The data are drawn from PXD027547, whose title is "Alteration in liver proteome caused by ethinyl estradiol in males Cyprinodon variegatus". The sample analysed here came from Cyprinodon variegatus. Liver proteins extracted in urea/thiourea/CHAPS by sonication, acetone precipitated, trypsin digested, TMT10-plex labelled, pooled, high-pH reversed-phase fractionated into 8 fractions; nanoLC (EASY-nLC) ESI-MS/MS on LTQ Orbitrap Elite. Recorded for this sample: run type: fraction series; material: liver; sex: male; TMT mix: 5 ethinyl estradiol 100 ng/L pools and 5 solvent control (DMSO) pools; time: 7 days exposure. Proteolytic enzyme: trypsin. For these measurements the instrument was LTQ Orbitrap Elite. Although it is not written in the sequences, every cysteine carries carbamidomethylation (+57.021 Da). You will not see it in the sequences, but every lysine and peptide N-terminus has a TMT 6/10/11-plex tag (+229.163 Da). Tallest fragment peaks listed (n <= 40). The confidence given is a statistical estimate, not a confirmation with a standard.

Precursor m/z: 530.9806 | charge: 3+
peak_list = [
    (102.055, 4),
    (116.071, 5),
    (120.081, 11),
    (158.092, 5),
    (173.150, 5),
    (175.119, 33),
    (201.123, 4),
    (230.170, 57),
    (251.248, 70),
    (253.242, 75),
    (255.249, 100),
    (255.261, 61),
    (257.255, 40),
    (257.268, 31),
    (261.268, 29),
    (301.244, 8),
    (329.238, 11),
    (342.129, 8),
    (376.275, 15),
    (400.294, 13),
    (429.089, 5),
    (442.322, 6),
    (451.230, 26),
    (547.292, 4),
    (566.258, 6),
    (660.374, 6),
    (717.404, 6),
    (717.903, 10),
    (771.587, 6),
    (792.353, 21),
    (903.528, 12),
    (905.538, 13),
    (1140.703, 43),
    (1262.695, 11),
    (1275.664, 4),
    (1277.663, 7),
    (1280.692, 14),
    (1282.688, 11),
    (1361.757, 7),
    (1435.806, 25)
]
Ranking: {"VLKPEDFER": 0.99}
Chemical formula: C67[13C]8H121N15[15N]2O20
Theoretical neutral mass: 1589.9183 Da
Precursor error: +1.1 ppm
Cleavages seen: 6 of 8
From protein: 5'-3' exoribonuclease (A0A3Q2DAQ1)
Residues: 789-797
Measured neutral mass: 1589.920 Da
Order not shown by the fragments: P4-E5, F7-E8
Labelled peaks: 102.06: E immonium; 120.08: F immonium; 158.09: y1-NH3+; 175.12: y1+; 230.17: cleaved tag; 301.24: a1+; 329.24: b1+; 342.13: PED internal; 400.29: b3++; 442.32: b2+; 451.23: y3+; 566.26: y4+; 771.59: a3+; 792.35: y6+; 1140.70: b6+; 1262.70: y8+